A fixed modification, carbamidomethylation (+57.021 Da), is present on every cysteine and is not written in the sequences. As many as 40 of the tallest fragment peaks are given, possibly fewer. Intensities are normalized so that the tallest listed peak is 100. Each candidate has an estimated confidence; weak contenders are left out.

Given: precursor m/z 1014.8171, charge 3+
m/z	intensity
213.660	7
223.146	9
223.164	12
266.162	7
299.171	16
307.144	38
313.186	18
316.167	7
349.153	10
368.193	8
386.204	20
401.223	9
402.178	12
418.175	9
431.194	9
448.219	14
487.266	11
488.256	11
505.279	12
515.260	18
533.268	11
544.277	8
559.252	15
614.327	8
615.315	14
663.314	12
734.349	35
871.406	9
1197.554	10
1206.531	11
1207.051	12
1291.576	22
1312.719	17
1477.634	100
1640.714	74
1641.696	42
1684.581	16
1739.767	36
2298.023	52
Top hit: ALNSFVIGMLEQVYGEGSFEHAGGIECK
Match confidence: highly likely, 90%
PTMs: only the fixed ones
Precursor error: +1.0 ppm
Matched intensity: 72%
Cleavages seen: 12 of 27
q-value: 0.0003
Precursor neutral mass: 3041.429 Da
Assigned peaks:
- 307.144: y2
- 663.314: y6
- 734.349: y7
- 871.406: y8
- 1291.576: y12
- 1477.634: y14
- 1640.714: y15
- 1739.767: y16
- 2298.023: y21
- 299.171: b3
- 386.204: b4
- 533.268: b5
- 418.175: y3-H2O
- 1197.554: y22-NH3++
- 368.193: b4-H2O
- 515.260: b5-H2O
- 614.327: b6-H2O
- 615.315: b6-NH3
- 505.279: a5
- 349.153: NSF internal
- 401.223: VIGM internal
- 431.194: GMLE internal
- 448.219: NSFV internal

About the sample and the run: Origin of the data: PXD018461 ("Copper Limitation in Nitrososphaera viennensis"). Source species: Nitrososphaera viennensis EN76. Recorded for this sample: strain: EN76; material: cells; treatment: copper limitation (TETA chelator); time: 13 days; extract: TRIzol protein extract. Protease used: trypsin. The data come from Q Exactive Plus. Peaks come from MaxQuant's processed lists, in which most multiply charged fragments are given as 1+.